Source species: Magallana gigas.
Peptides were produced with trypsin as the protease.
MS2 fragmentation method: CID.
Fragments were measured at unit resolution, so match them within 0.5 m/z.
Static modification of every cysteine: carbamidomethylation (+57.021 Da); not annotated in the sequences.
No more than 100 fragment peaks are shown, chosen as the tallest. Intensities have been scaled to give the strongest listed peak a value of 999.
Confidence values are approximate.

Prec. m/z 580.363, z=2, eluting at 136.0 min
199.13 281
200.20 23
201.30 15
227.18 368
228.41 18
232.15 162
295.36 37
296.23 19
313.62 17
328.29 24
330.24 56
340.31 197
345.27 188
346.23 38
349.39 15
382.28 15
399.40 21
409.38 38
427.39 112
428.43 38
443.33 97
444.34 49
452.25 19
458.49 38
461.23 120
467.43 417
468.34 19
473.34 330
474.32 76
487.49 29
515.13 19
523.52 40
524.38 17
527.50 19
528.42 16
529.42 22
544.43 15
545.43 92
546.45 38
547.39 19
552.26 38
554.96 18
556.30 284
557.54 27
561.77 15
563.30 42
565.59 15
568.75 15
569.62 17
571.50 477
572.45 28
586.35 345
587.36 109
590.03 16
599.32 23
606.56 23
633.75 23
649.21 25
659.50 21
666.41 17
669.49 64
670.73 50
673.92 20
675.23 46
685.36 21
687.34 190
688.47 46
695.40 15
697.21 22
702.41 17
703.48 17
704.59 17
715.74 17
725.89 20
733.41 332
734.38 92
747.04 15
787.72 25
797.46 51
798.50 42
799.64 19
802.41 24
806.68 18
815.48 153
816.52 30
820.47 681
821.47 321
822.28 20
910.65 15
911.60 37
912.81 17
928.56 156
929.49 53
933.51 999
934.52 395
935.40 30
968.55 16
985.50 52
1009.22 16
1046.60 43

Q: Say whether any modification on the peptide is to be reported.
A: No, nothing to report.

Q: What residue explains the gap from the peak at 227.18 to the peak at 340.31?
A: For a gap of 113.13, the match is leucine or isoleucine (L/I), with residue mass 113.08.

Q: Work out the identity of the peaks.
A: 933.51 -> y8; 820.47 -> y7; 571.50 -> p-H2O++; 467.43 -> y8++; 934.52 -> y8 13C; 227.18 -> b2; 586.35 -> y5; 733.41 -> y6; 473.34 -> y4; 821.47 -> y7 13C; 556.30 -> b5-H2O; 199.13 -> a2; 340.31 -> b3; 687.34 -> b6; 345.27 -> y3; 232.15 -> y2; 928.56 -> b8; 815.48 -> b7; 427.39 -> b4; 587.36 -> y5 13C; 734.38 -> y6 13C; 474.32 -> y4 13C; 669.49 -> b6-H2O; 929.49 -> b8 13C; 797.46 -> b7-H2O; 688.47 -> b6 13C; 1046.60 -> y9; 409.38 -> b4-H2O; 428.43 -> b4 13C; 911.60 -> b8-NH3; 816.52 -> b7 13C; 328.29 -> y3-NH3; 802.41 -> y7-H2O

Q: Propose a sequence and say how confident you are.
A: ILLSFLQLGR [0.99]

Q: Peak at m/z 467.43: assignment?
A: The peak at m/z 467.43 belongs to y8++, i.e. the last 8 residues (LSFLQLGR), charge 2+.

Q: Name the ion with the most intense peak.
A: m/z: 933.51 | Ion: y8 | Description: the last 8 residues (LSFLQLGR), charge 1+